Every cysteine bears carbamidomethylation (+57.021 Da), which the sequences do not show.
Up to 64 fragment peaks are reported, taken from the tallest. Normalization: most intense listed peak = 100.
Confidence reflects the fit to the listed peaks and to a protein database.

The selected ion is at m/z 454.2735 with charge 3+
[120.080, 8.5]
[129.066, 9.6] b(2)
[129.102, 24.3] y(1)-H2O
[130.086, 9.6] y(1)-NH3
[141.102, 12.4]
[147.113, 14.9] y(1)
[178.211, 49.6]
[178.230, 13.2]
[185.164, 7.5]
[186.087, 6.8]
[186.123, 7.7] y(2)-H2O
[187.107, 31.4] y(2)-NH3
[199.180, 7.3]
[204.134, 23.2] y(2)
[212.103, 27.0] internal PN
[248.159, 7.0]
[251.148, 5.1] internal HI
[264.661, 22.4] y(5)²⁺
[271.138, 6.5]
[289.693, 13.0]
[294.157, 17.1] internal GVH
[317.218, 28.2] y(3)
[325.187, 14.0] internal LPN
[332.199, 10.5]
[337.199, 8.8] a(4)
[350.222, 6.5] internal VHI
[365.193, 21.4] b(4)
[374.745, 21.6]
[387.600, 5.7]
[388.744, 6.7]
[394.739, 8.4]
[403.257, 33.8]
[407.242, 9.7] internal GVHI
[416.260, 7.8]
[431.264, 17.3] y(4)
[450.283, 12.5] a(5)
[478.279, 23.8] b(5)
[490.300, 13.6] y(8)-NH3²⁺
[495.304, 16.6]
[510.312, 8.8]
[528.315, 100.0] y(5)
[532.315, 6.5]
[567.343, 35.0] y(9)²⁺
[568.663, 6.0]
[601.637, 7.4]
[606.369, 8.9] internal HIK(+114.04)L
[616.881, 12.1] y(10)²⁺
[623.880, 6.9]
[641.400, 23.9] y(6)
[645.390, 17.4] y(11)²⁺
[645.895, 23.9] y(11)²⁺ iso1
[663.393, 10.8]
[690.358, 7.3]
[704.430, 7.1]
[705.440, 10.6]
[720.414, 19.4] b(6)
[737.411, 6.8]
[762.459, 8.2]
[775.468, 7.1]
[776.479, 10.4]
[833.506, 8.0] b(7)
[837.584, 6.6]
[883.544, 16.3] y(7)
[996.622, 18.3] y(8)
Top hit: AGVHIK(+114.04)LPNLGK - 99%
Calculated monoisotopic mass: 1359.7987 Da | Precursor error: +0.0 ppm | Bond coverage: 11 of 11 | Protein match: Creatine kinase B-type (CKB, P12277) | Taxon: Homo sapiens | Stretches of unproven order: none

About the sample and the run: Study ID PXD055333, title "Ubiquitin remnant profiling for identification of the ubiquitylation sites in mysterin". The sample was prepared from Homo sapiens. Recorded for this sample: strain: HEK293T; material: cells; extract: K-ε-GG ubiquitin remnant peptide enrichment. Cleavage enzyme: trypsin. The spectra come from Orbitrap Fusion Lumos, and fragmentation was by HCD.